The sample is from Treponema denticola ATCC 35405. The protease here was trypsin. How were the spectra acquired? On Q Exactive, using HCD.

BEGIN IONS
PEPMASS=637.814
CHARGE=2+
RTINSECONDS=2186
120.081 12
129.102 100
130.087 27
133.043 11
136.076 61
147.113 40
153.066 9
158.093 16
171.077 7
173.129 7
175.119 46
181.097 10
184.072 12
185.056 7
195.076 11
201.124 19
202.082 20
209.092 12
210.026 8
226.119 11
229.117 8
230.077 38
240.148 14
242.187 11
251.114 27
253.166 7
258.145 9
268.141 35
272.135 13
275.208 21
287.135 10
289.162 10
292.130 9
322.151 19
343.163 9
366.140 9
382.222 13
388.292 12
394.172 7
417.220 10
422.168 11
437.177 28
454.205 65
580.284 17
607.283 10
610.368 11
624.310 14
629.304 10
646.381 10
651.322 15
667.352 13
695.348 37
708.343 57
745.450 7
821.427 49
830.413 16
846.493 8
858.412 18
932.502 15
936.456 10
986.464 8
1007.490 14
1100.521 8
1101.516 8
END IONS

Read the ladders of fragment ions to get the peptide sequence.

Precursor: m/z 637.814; charge: 2+; neutral mass: 1273.613 Da.

y series, read from the C-terminus, starting from water plus a proton (19.018):
y1 175.119: +156.101 = R
y2 289.162: +114.043 = N
y3 417.220: +128.058 = Q
y4 580.284: +163.064 = Y
y5 651.322: +71.038 = A
y6 708.343: +57.021 = G
y7 821.427: +113.084 = L/I
y8 936.456: +115.029 = D
y9 1007.490: +71.034 = A
Remainder from the last y ion to MH+: 267.13 = a gap of unknown composition

b series, N-terminal end first, starting from the mass of a proton (1.007):
b? 268.141: +267.134 = a gap of unknown composition
b? 454.205: +186.064 = a gap that could be W, or A + D, or E + G
b? 624.310: +170.105 = a gap that could be A + V, or G + L/I
b? 695.348: +71.038 = A
b? 858.412: +163.064 = Y
b? 986.464: +128.052 = Q
b? 1100.521: +114.057 = N
End of the b ladder to MH+ - H2O: 156.09 = R

Together the steps give {267.134}ADLGAYQNR, with each open stretch written as its mass. Each L may be isoleucine.

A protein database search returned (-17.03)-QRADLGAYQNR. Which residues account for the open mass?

267.134 Da is (-17.03)-QR, whose residues add up to 267.133.
Calculated mass 1273.616 Da; observed 1273.613 Da.

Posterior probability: 99%
Peaks accounted for:
b4: 454.21
imm(Y): 136.08
y6: 708.34
y7: 821.43
y1: 175.12
b7: 695.35
b2: 268.14
b4-NH3: 437.18
b2-NH3: 251.11
internal-DL-CO: 201.12
b3-NH3: 322.15
b8: 858.41
y4: 580.28
y1-NH3: 158.09
a8: 830.41
y5: 651.32
a2: 240.15
b6: 624.31
y9: 1007.49
a7: 667.35
y2-NH3: 272.14
precursor-NH3²⁺: 629.30
y3: 417.22
b6-NH3: 607.28
y2: 289.16
y8: 936.46
internal-YQ: 292.13
internal-DL: 229.12
b10+i: 1101.52
b10: 1100.52
b9: 986.46